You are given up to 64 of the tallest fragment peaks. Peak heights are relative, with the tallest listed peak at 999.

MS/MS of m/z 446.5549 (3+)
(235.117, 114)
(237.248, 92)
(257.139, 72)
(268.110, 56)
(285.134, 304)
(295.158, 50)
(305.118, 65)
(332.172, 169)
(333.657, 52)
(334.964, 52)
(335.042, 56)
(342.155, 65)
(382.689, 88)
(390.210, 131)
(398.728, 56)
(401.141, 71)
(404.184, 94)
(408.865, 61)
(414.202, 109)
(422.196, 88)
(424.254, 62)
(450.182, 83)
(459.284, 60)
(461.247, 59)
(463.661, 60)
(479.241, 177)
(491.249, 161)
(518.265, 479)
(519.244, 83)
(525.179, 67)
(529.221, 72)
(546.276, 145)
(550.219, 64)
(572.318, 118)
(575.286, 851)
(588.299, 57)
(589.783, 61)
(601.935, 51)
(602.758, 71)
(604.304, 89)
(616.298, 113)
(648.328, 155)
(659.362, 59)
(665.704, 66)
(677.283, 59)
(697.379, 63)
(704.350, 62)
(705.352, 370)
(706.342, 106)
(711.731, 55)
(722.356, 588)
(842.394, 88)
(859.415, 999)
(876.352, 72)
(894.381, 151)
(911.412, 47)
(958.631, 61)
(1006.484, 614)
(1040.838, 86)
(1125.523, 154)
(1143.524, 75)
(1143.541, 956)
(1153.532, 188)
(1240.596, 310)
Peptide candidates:
1) PPHFHFGQTNR [99%]
Modifications: none | Elemental formula: C61H84N20O15 | Precursor error: +0.3 ppm | Intensity explained: 64% | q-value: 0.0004 | Protein: Elongation factor 1-gamma (Eef1g, Q9D8N0) | Protein positions: 35-45 | Protein's organism: Mus musculus | Measured neutral mass: 1336.643 Da | Peptide ends: one end was not made by the enzyme | Order not fixed by the main ion series: T9-R11
Fragment annotation: {"int PH": 235.12, "int HF-CO": 257.14, "int HF": 285.13, "b3": 332.17, "int HFG": 342.16, "y3": 390.21, "y10+++": 414.20, "int HFH": 422.20, "b4": 479.24, "y4": 518.27, "int PHFH": 519.24, "y5": 575.29, "a5": 588.30, "b5": 616.30, "y6-H2O": 704.35, "y6": 722.36, "y7-NH3": 842.39, "y7": 859.42, "y8": 1006.48, "y9-H2O": 1125.52, "y9": 1143.54, "y10": 1240.60}

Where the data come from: Organism: Mus musculus. Sample details: treatment: proximity-dependent biotinylation of Lima1 interactors; extract: anti-biotin antibody enrichment of biotinylated peptides. Enzyme used for proteolysis: trypsin. The mass spectrometer was timsTOF Pro. Multiply charged fragments may be listed at their singly charged m/z, since the data were charge-deconvoluted.